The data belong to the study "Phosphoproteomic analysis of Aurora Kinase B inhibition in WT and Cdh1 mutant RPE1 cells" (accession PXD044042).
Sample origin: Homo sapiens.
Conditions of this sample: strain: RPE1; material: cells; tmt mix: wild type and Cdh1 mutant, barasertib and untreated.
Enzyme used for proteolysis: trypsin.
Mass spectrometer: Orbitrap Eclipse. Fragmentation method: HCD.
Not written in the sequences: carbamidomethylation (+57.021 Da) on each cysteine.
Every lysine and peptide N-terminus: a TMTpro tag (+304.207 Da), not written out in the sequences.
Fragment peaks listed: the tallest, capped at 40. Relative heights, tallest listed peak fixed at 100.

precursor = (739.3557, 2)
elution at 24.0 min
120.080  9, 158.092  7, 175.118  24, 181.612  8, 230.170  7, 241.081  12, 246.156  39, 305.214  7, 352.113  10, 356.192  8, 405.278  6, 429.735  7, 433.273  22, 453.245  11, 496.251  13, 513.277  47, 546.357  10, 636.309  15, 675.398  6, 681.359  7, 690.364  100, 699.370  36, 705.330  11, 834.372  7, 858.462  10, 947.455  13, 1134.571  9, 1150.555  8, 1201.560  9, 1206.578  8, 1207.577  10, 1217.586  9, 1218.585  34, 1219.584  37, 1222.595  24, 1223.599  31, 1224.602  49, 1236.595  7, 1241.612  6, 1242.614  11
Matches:
* QLES(+79.97)GGFEAR, probability 0.99
Chemical formula: C54[13C]7H98N15[15N]2O23P
Theoretical neutral mass: 1476.6935 Da
Precursor mass error: +2.3 ppm
Intensity explained: 42%
Backbone bonds with an ion: 6 of 9
Taxon: Homo sapiens
Observed mass: 1476.697 Da
Matched peaks: imm(F) at 120.08 | y1-NH3 at 158.09 | y1 at 175.12 | y2 at 246.16 | whole tag at 305.21 | a1 at 405.28 | b1 at 433.27 | b2 at 546.36 | y6 at 636.31 | b3 at 675.40 | prec-H3PO4++ at 690.36 | y7-H3PO4 at 705.33 | y8-H3PO4 at 834.37 | b6-H3PO4 at 858.46 | y9-H3PO4 at 947.46 | b8-H3PO4 at 1134.57